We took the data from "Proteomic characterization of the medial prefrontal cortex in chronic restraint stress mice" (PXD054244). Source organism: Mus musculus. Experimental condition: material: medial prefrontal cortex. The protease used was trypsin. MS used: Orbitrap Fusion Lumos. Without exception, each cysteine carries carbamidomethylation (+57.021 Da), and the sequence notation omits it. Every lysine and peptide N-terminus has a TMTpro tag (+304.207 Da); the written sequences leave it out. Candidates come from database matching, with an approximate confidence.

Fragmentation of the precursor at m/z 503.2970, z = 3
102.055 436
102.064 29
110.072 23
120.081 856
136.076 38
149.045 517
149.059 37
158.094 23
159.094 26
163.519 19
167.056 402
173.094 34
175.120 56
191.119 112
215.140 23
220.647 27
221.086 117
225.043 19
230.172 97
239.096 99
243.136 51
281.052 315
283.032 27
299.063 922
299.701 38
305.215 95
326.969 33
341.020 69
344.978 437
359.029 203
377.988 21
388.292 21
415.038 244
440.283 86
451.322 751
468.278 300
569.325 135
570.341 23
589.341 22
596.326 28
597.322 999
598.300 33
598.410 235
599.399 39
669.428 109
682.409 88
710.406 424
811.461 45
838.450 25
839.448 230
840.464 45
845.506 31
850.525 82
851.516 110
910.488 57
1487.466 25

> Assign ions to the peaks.
m/z 102.06: imm(E)
m/z 120.08: imm(F)
m/z 136.08: imm(Y)
m/z 215.14: internal EL-CO
m/z 243.14: internal EL
m/z 299.70: y2++
m/z 305.22: cleaved tag
m/z 440.28: a1
m/z 451.32: y1
m/z 468.28: b1
m/z 569.33: a2
m/z 597.32: b2
m/z 669.43: y3
m/z 682.41: a3
m/z 710.41: b3
m/z 839.45: b4
m/z 910.49: b5

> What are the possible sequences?
YELEAFK
Estimated probability: 0.99